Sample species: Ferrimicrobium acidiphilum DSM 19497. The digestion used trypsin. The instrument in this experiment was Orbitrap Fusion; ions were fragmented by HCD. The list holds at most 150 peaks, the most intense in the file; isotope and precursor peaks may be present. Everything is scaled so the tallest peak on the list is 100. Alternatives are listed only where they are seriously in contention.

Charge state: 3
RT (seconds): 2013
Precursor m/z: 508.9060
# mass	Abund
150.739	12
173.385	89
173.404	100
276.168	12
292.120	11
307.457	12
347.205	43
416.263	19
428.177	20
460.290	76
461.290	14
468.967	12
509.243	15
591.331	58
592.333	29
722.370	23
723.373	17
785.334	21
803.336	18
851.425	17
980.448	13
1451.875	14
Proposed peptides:
1. EAGSTVEEMMIATR - 0.99
Formula: C61H105N17O24S2
Calculated monoisotopic mass: 1523.6960 Da
Mass error: +0.1 ppm
Cleavages seen: 7 of 13
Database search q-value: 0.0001
Protein match: Glutamyl-tRNA(Gln) amidotransferase subunit A (gatA1, A0A0D8FW34)
Position in protein: 334-347
Species: Ferrimicrobium acidiphilum
Precursor neutral mass: 1523.696 Da
Order not shown by the fragments: E1-V6, T13-R14
What each peak is: 276.168 = y2; 347.205 = y3; 460.290 = y4; 591.331 = y5; 722.370 = y6; 851.425 = y7; 980.448 = y8; 803.336 = b8; 428.177 = b5-H2O; 785.334 = b8-H2O; 461.290 = y4 M+1; 592.333 = y5 M+1; 723.373 = y6 M+1